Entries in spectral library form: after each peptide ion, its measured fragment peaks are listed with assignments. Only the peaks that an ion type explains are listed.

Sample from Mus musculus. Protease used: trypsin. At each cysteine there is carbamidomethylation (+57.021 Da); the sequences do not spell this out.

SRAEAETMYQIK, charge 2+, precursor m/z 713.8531
Peak: 101.071 / 22 "immonium Q"
Peak: 102.055 / 5 "immonium E"
Peak: 104.053 / 14 "immonium M"
Peak: 129.102 / 49 "y1-H2O"
Peak: 130.086 / 26 "y1-NH3"
Peak: 136.076 / 75 "immonium Y"
Peak: 147.113 / 55 "y1"
Peak: 227.112 / 11 "b2-NH3"
Peak: 242.186 / 5 "y2-H2O"
Peak: 244.139 / 5 "b2"
Peak: 260.196 / 42 "y2"
Peak: 292.129 / 22 "internal YQ"
Peak: 364.170 / 4 "b7-H2O(2+)"
Peak: 370.244 / 11 "y3-H2O"
Peak: 371.229 / 12 "y3-NH3"
Peak: 373.177 / 8 "b7(2+)"
Peak: 388.255 / 9 "y3"
Peak: 429.692 / 11 "b8-H2O(2+)"
Peak: 438.698 / 6 "b8(2+)"
Peak: 444.220 / 6 "b4"
Peak: 520.231 / 13 "b9(2+)"
Peak: 551.319 / 9 "y4"
Peak: 584.260 / 5 "b10(2+)"
Peak: 644.299 / 14 "b6"
Peak: 704.844 / 6 "precursor-H2O(2+)"
Peak: 705.341 / 17 "precursor-NH3(2+)"
Peak: 727.333 / 9 "b7-H2O"
Peak: 745.345 / 37 "b7"
Peak: 783.405 / 5 "y6"
Peak: 848.394 / 18 "a8"
Peak: 876.387 / 100 "b8"
Peak: 983.491 / 5 "y8"
Peak: 1011.453 / 25 "a9"
Peak: 1039.451 / 64 "b9"
Peak: 1112.523 / 6 "y9"
Peak: 1139.518 / 26 "a10"
Peak: 1167.510 / 95 "b10"
Peak: 1183.572 / 6 "y10"
Peak: 1252.596 / 30 "a11"
Peak: 1280.589 / 26 "b11"
Assignment confidence: 0.99

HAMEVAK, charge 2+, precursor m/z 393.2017
Peak: 102.055 / 2 "immonium E"
Peak: 110.072 / 100 "immonium H"
Peak: 129.102 / 17 "y1-H2O"
Peak: 130.086 / 8 "y1-NH3"
Peak: 147.113 / 9 "y1"
Peak: 209.104 / 4 "b2"
Peak: 218.149 / 3 "y2"
Peak: 322.134 / 1 "b3-H2O"
Peak: 469.186 / 4 "b4"
Peak: 568.255 / 3 "b5"
Peak: 577.299 / 2 "y5"
Assignment confidence: 0.98